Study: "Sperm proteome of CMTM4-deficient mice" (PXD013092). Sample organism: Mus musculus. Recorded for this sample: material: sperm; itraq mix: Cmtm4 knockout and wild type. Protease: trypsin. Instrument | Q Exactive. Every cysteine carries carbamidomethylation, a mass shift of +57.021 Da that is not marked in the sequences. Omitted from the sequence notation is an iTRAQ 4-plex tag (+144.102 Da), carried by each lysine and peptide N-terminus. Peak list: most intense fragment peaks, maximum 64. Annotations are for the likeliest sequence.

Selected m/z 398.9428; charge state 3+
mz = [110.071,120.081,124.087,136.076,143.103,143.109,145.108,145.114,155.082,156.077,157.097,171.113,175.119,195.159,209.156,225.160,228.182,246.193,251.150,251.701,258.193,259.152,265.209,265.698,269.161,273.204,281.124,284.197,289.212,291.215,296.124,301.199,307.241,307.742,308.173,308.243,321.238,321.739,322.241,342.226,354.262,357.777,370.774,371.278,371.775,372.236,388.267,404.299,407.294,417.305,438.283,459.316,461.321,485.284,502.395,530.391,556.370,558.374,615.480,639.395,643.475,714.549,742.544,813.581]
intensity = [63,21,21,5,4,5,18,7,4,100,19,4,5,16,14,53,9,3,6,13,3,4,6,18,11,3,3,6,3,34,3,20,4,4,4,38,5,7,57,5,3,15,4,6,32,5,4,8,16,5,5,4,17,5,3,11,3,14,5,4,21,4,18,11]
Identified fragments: 156.077 [y1], 110.071 [immonium H], 322.241 [b3++], 371.775 [b4++], 643.475 [b3], 265.698 [b2++], 145.108 [tag ion], 742.544 [b4], 407.294 [b5++], 209.156 [b1++], 269.161 [y2], 813.581 [b5], 530.391 [b2], 284.197 [int(LVA)], 251.150 [y2-H2O], 417.305 [b1], 615.480 [a3], 171.113 [int(VA)], 714.549 [a4], 502.395 [a2]
Best match: KLLVALLH, probability 99%
Molecular formula: C52[13C]6H103N13[15N]2O11
Calculated monoisotopic mass: 1193.8103 Da
Mass error: -3.2 ppm
Explained intensity: 50%
Source protein: Annexin A13 (Anxa13, Q99JG3)
Position in protein: 310-317
Species: Mus musculus
Observed mass: 1193.807 Da
Stretches of unproven order: none